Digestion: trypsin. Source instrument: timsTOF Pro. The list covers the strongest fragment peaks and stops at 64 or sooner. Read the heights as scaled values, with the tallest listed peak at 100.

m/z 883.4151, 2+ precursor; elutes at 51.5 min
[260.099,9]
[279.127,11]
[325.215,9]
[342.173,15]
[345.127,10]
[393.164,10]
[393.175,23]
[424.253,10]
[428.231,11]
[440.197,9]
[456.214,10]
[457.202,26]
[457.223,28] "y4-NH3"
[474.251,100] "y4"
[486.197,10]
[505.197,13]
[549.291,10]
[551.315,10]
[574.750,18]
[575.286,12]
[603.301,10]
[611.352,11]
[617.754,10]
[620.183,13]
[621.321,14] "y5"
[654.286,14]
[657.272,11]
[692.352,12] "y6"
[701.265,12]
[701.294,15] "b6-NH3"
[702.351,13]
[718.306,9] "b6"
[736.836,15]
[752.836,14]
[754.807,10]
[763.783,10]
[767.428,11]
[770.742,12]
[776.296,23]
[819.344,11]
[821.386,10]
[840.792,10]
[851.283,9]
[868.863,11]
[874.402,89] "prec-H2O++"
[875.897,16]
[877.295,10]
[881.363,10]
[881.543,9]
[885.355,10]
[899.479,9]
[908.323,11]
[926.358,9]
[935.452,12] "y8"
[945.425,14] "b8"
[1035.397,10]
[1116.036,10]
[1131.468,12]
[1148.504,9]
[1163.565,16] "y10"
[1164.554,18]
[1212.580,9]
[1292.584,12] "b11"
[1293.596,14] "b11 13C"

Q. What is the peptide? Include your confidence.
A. {"QMTIEDLNEAFPETK": "99%"}

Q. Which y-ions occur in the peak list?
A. y4, y5, y6, y8 and y10.